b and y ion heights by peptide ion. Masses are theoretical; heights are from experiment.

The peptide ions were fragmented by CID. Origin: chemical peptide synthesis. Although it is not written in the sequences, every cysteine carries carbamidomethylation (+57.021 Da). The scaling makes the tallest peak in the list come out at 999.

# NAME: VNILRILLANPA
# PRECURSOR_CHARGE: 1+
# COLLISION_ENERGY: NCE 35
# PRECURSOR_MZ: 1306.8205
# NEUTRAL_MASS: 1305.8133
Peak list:
440.287		20 "b4"
596.388		200 "b5"
709.472		70 "b6"
822.556		90 "b7"
867.541		60 "y8"
935.640		210 "b8"
980.625		200 "y9"
1006.677		310 "b9"
1093.709		10 "y10"
1120.720		999 "b10"
1207.752		20 "y11"
1217.773		340 "b11"

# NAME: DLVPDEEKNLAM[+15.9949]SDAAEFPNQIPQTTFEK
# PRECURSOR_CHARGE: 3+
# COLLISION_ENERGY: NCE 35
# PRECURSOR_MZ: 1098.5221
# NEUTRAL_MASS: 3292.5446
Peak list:
423.224		30 "y3"
425.239		10 "b4"
524.271		30 "y4"
603.312		10 "y10²⁺"
625.319		30 "y5"
651.838		120 "y11²⁺"
686.327		20 "b12²⁺"
725.372		180 "y12²⁺"
729.843		10 "b13²⁺"
753.378		10 "y6"
787.356		20 "b14²⁺"
789.894		30 "y13²⁺"
798.352		10 "b7"
822.875		40 "b15²⁺"
825.412		20 "y14²⁺"
850.430		999 "y7"
858.393		70 "b16²⁺"
860.931		30 "y15²⁺"
918.444		10 "y16²⁺"
922.915		160 "b17²⁺"
926.447		20 "b8"
961.960		20 "y17²⁺"
963.515		120 "y8"
996.449		310 "b18²⁺"
1035.478		30 "y18²⁺"
1040.490		30 "b9"
1044.975		60 "b19²⁺"
1070.996		50 "y19²⁺"
1153.573		30 "b10"
1166.026		110 "b21²⁺"
1205.616		50 "y10"
1222.568		899 "b22²⁺"
1224.611		70 "b11"
1302.669		410 "y11"
1313.129		20 "y23²⁺"
1335.124		20 "b24²⁺"
1371.646		40 "b12"
1377.650		20 "y24²⁺"
1385.647		60 "b25²⁺"
1436.171		50 "b26²⁺"
1449.737		150 "y12"
1458.678		10 "b13"
1483.690		100 "y26²⁺"
1509.705		40 "b27²⁺"
1573.705		10 "b14"
1578.780		30 "y13"
1644.742		20 "b15"
1715.779		30 "b16"
1844.822		60 "b17"
1991.890		50 "b18"

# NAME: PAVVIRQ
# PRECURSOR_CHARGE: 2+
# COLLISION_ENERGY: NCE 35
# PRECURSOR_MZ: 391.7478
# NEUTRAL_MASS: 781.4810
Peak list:
147.076		60 "y1"
169.097		559 "b2"
268.166		330 "b3"
303.178		90 "y2"
318.713		130 "b6²⁺"
367.234		170 "b4"
416.262		370 "y3"
480.318		40 "b5"
515.330		709 "y4"
614.398		999 "y5"
636.419		160 "b6"
685.436		250 "y6"

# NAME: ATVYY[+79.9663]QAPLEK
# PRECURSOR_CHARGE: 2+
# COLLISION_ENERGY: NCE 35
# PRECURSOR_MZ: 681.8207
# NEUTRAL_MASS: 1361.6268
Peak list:
272.160		20 "b3"
276.155		30 "y2"
389.239		20 "y3"
435.224		70 "b4"
464.712		20 "y7²⁺"
486.292		809 "y4"
546.244		410 "y8²⁺"
557.329		220 "y5"
595.778		999 "y9²⁺"
646.302		50 "y10²⁺"
806.312		120 "b6"
877.349		430 "b7"
928.418		480 "y7"
974.402		20 "b8"
1087.486		50 "b9"
1091.481		549 "y8"
1190.549		60 "y9"
1216.529		150 "b10"

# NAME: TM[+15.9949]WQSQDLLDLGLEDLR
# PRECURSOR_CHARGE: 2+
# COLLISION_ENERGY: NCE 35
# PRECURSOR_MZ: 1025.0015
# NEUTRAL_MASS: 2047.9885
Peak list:
288.203		50 "y2"
403.230		110 "y3"
435.170		60 "b3"
522.290		20 "y9²⁺"
532.273		280 "y4"
563.228		90 "b4"
645.357		260 "y5"
650.260		40 "b5"
700.375		20 "y12²⁺"
702.378		999 "y6"
743.891		20 "y13²⁺"
778.319		80 "b6"
807.920		10 "y14²⁺"
815.462		529 "y7"
893.346		130 "b7"
930.489		769 "y8"
974.478		70 "y16²⁺"
1006.430		150 "b8"
1043.573		290 "y9"
1119.514		170 "b9"
1156.657		170 "y10"
1234.541		110 "b10"
1271.684		180 "y11"
1347.625		160 "b11"
1399.743		80 "y12"
1404.646		20 "b12"
1486.775		170 "y13"
1517.730		30 "b13"
1614.833		40 "y14"
1646.773		60 "b14"
1761.800		40 "b15"
1800.913		20 "y15"

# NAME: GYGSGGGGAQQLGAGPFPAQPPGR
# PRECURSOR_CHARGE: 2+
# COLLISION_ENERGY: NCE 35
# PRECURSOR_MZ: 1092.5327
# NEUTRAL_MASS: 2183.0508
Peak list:
329.193		30 "y3"
426.246		999 "y4"
536.210		30 "b7"
554.305		150 "y5"
625.342		30 "y6"
664.269		20 "b9"
722.394		999 "y7"
792.327		40 "b10"
796.421		10 "y16²⁺"
853.442		30 "y18²⁺"
869.463		30 "y8"
881.953		40 "y19²⁺"
910.464		60 "y20²⁺"
920.386		70 "b11"
953.980		40 "y21²⁺"
966.516		290 "y9"
982.490		180 "y22²⁺"
1023.537		819 "y10"
1033.470		200 "b12"
1151.596		699 "y12"
1161.528		210 "b14"
1218.550		80 "b15"
1264.680		230 "y13"
1392.738		150 "y14"
1462.671		350 "b17"
1520.797		100 "y15"
1591.834		30 "y16"
1630.761		120 "b19"
1648.855		40 "y17"
1705.877		20 "y18"
1758.819		789 "b20"
1855.872		30 "b21"

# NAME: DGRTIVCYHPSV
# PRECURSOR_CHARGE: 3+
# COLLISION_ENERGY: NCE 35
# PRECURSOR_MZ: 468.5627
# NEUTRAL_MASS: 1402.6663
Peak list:
205.118		12 "y2"
215.606		75 "b4²⁺"
272.148		162 "b5²⁺"
302.171		187 "y3"
321.682		624 "b6²⁺"
329.157		125 "b3"
381.666		662 "y6²⁺"
401.697		662 "b7²⁺"
430.204		799 "b4"
431.200		575 "y7²⁺"
439.230		175 "y4"
483.229		37 "b8²⁺"
538.266		87 "y9²⁺"
543.289		749 "b5"
551.759		200 "b9²⁺"
600.285		162 "b10²⁺"
602.293		687 "y5"
616.316		100 "y10²⁺"
642.357		450 "b6"
643.801		674 "b11²⁺"
644.827		350 "y11²⁺"
762.324		999 "y6"
802.388		37 "b7"
861.392		175 "y7"

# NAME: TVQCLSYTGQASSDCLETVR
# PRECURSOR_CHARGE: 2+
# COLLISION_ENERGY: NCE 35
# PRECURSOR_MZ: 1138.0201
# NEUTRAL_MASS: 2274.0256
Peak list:
375.235		150 "y3"
489.213		30 "b4"
504.278		170 "y4"
602.297		70 "b5"
617.362		150 "y5"
633.293		20 "y11²⁺"
661.804		40 "y12²⁺"
689.329		80 "b6"
777.392		430 "y6"
793.859		30 "y14²⁺"
837.375		50 "y15²⁺"
852.392		100 "b7"
892.419		240 "y7"
893.917		140 "y16²⁺"
953.440		180 "b8"
973.933		230 "y17²⁺"
979.451		460 "y8"
1010.461		100 "b9"
1037.962		739 "y18²⁺"
1066.483		999 "y9"
1209.557		400 "b11"
1265.579		200 "y11"
1296.589		140 "b12"
1322.600		749 "y12"
1383.621		60 "b13"
1423.648		929 "y13"
1498.648		50 "b14"
1586.712		400 "y14"
1658.678		70 "b15"
1673.744		470 "y15"
1771.763		90 "b16"
1786.828		90 "y16"
1900.805		180 "b17"
1946.858		50 "y17"

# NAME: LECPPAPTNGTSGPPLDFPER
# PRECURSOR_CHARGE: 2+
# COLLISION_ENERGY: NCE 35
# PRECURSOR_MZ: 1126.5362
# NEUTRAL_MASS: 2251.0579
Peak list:
401.214		50 "y3"
403.165		10 "b3"
548.283		150 "y4"
663.310		40 "y5"
668.307		100 "b6"
866.408		10 "b8"
873.446		20 "y7"
876.931		30 "y17²⁺"
925.458		999 "y18²⁺"
970.499		110 "y8"
980.451		30 "b9"
1005.473		320 "y19²⁺"
1027.521		90 "y9"
1037.472		20 "b10"
1069.994		10 "y20²⁺"
1114.553		40 "y10"
1138.520		10 "b11"
1215.600		10 "y11"
1225.552		30 "b12"
1272.622		70 "y12"
1282.573		50 "b13"
1386.665		20 "y13"
1584.765		400 "y15"
1589.763		30 "b16"
1704.790		90 "b17"
1752.855		40 "y17"
1849.908		40 "y18"
1851.858		50 "b18"

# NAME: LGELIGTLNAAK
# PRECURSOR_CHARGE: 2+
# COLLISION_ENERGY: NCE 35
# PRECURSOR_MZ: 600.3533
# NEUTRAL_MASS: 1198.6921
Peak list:
218.150		10 "y2"
289.187		20 "y3"
300.155		130 "b3"
403.230		90 "y4"
413.239		230 "b4"
450.779		30 "y9²⁺"
515.301		70 "y10²⁺"
516.314		70 "y5"
526.324		440 "b5"
543.811		80 "y11²⁺"
583.345		120 "b6"
617.362		110 "y6"
674.383		999 "y7"
684.393		30 "b7"
787.467		360 "y8"
797.477		80 "b8"
900.551		100 "y9"
911.520		20 "b9"
982.557		30 "b10"
1029.594		10 "y10"
1053.594		40 "b11"
1086.615		20 "y11"